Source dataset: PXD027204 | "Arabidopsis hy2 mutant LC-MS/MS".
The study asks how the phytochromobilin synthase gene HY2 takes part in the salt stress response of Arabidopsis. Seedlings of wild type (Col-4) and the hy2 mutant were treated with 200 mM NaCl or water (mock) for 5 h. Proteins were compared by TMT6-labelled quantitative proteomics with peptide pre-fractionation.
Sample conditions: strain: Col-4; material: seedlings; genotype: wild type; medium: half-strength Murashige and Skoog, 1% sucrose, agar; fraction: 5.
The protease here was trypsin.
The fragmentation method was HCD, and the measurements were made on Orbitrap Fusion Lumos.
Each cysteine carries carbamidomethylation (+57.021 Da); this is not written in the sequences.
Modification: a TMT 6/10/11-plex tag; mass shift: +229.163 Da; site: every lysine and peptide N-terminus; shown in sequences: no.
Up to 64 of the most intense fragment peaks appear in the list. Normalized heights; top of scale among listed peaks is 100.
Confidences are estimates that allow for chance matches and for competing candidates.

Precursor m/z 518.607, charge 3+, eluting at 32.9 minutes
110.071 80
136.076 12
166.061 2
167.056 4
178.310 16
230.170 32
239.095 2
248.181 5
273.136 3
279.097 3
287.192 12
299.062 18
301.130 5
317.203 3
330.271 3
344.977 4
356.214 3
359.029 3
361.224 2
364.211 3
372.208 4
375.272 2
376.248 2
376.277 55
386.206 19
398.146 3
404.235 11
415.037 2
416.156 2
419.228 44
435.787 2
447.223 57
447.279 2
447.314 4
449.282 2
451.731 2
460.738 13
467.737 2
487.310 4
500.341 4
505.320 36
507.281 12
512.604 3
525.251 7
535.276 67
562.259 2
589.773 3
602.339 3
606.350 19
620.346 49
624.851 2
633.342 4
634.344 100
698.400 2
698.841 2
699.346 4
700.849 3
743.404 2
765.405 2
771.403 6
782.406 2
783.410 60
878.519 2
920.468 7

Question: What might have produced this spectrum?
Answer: SSMVHYDEK, very strong, 99%

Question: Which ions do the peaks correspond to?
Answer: 376.277: y1; 505.320: y2; 620.346: y3; 783.410: y4; 920.468: y5; 460.738: y5++; 317.203: b1; 404.235: b2; 535.276: b3; 634.344: b4; 771.403: b5; 386.206: b5++; 467.737: b6++; 525.251: b7++; 589.773: b8++; 487.310: y2-H2O; 602.339: y3-H2O; 765.405: y4-H2O; 451.731: y5-H2O++; 507.281: a3; 606.350: a4; 743.404: a5; 512.604: precursor-H2O+++; 273.136: int HY-CO; 279.097: int YD; 301.130: int HY; 416.156: int HYD; 110.071: immonium H; 136.076: immonium Y; 230.170: tag ion